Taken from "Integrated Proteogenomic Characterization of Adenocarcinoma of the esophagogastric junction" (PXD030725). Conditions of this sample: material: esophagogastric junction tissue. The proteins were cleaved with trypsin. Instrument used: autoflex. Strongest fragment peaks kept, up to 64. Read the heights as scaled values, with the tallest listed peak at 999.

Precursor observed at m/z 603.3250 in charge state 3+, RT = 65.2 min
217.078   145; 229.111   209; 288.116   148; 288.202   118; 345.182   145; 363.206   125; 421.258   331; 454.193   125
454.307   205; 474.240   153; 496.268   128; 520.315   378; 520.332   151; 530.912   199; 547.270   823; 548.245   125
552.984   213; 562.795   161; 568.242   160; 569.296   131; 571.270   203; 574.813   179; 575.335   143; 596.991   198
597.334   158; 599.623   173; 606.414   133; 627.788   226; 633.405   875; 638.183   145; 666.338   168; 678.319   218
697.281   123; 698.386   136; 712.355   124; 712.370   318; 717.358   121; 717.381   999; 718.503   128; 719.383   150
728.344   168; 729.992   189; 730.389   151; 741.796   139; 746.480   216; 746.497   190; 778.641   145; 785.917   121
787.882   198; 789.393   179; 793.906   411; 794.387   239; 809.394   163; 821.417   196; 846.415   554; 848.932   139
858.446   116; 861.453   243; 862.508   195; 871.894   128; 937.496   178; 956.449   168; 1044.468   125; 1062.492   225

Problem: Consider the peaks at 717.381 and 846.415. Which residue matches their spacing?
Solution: Taking the difference yields 129.034, in agreement with glutamate (E), residue mass 129.043.

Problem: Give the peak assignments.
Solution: 421.258 b4, 474.240 y9(2+), 520.332 b5, 547.270 y5, 574.813 b11(2+), 597.334 p-18(3+), 633.405 b6, 717.381 y7, 746.497 b7, 846.415 y8, 1044.468 y10-18, 1062.492 y10

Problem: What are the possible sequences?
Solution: GHILVLLDTEGLGDVEK - 99%